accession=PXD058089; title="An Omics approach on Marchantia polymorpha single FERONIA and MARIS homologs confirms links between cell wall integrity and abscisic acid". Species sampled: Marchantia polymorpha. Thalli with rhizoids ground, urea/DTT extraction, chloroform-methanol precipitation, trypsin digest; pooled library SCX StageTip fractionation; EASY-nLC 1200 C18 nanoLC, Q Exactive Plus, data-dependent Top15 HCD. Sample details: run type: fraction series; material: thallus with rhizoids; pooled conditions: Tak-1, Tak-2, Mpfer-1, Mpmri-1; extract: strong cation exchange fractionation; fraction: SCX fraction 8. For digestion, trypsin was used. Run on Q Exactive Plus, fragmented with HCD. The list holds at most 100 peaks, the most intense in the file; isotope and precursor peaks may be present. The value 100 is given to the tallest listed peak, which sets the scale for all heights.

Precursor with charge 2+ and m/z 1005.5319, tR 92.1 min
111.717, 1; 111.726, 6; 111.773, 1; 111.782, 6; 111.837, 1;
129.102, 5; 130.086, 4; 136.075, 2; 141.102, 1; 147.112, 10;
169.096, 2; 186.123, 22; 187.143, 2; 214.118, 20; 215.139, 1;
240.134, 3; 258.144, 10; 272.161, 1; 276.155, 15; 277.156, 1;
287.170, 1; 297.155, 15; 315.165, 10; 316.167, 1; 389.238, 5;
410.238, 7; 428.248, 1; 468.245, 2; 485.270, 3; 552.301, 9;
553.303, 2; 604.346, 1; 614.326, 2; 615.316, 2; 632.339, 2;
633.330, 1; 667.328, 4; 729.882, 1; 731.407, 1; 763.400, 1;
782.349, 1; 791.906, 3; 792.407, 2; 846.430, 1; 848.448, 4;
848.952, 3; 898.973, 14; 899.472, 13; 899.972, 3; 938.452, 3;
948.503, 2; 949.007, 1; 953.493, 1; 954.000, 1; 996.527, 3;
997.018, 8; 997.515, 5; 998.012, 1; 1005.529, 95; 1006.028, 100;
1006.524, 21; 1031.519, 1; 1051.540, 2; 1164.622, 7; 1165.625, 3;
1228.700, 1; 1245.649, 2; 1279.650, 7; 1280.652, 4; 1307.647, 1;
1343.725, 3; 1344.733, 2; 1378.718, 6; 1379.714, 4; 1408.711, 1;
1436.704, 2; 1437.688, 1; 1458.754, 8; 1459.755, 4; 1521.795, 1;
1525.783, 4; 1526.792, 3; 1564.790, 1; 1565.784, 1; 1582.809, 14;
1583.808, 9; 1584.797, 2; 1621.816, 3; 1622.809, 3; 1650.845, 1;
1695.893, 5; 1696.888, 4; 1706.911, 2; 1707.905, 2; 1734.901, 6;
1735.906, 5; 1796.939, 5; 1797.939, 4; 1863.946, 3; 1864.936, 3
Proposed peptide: NVTLGFVDLLRDDYIEK - 99%
Formula: C91H144N22O29
Calculated mass: 2009.0470 Da
Share of listed intensity explained: 94%
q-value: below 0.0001
Residues the ladder does not order: none
Assignments: y1-H2O = 129.102, y1-NH3 = 130.086, imm. Y = 136.075, y1 = 147.112, a2 = 186.123, internal TL-CO = 187.143, b2 = 214.118, internal TL = 215.139, y2-H2O = 258.144, internal TLG = 272.161, y2 = 276.155, internal YI = 277.156, a3 = 287.170, b3-H2O = 297.155, b3 = 315.165, b3 M+1 = 316.167, y3 = 389.238, b4-H2O = 410.238, b4 = 428.248, b5-NH3 = 468.245, b5 = 485.270, y4 = 552.301, y4 M+1 = 553.303, a6 = 604.346, b6-H2O = 614.326, b6-NH3 = 615.316, b6 = 632.339, y5 = 667.328, b13^2 = 729.882, b7 = 731.407, y12^2 = 763.400, y6 = 782.349, y13^2 = 791.906, y13^2 M+1 = 792.407, b8 = 846.430, y14^2 = 848.448, y14^2 M+1 = 848.952, y15^2 = 898.973, y15^2 M+1 = 899.472, y15^2 M+2 = 899.972, y7 = 938.452, y16^2 = 948.503, y16^2 M+1 = 949.007, p-H2O^2 = 996.527, p-NH3^2 = 997.018, p-NH3^2 M+1 = 997.515, p-NH3^2 M+2 = 998.012, p^2 = 1005.529, p^2 M+1 = 1006.028, p^2 M+2 = 1006.524, y8 = 1051.540, y9 = 1164.622, y9 M+1 = 1165.625, b11 = 1228.700, y10 = 1279.650, y10 M+1 = 1280.652, b12 = 1343.725, b12 M+1 = 1344.733, y11 = 1378.718, y11 M+1 = 1379.714, b13 = 1458.754, b13 M+1 = 1459.755, y12 = 1525.783, y12 M+1 = 1526.792, y13-H2O = 1564.790, y13-NH3 = 1565.784, y13 = 1582.809, y13 M+1 = 1583.808, b14 = 1621.816, b14 M+1 = 1622.809, y14 = 1695.893, y14 M+1 = 1696.888, a15 = 1706.911, a15 M+1 = 1707.905, b15 = 1734.901, b15 M+1 = 1735.906, y15 = 1796.939, y15 M+1 = 1797.939, b16 = 1863.946, b16 M+1 = 1864.936